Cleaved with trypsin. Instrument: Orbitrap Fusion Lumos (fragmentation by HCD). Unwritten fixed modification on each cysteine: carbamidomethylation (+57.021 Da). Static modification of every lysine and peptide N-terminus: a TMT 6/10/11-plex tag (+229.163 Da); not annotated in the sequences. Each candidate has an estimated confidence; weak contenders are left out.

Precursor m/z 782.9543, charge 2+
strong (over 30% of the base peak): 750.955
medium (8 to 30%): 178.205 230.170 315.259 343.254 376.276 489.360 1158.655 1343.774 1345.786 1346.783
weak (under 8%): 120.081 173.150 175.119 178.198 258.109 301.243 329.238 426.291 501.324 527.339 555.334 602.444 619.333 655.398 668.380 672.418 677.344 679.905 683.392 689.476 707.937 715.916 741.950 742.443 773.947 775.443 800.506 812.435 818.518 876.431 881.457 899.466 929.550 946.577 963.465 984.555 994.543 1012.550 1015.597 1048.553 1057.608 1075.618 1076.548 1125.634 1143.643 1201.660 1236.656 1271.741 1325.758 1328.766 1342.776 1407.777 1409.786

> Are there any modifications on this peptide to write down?
Yes: oxidation on M2.

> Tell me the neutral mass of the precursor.
With 1.00728 as the proton mass, (m/z − 1.00728) × 2 = 1563.894 Da.

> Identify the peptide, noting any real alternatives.
LM[+15.9949]EQESILK (confidence 99%)

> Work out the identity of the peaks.
230.170 tag ion
315.259 a1
343.254 b1
376.276 y1
426.291 b2-CH4SO
489.360 y2
555.334 b3-CH4SO
602.444 y3
619.333 b3
683.392 b4-CH4SO
689.476 y4
750.955 parent-CH4SO^2+
773.947 parent-H2O^2+
800.506 y5-H2O
812.435 b5-CH4SO
818.518 y5
876.431 b5
899.466 b6-CH4SO
929.550 y6-NH3
946.577 y6
963.465 b6
1012.550 b7-CH4SO
1048.553 a7
1057.608 y7-H2O
1075.618 y7
1076.548 b7
1125.634 b8-CH4SO
1158.655 y8-CH4SO

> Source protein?
C-type lectin domain family 4 member G (Clec4g, Q8BNX1), residues 116 to 124.

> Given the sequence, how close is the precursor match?
The error is -0.5 ppm relative to the theoretical m/z of 782.9547.

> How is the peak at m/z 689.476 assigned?
Peak m/z 689.476 -> y4: the last 4 residues (SILK), charge 1+.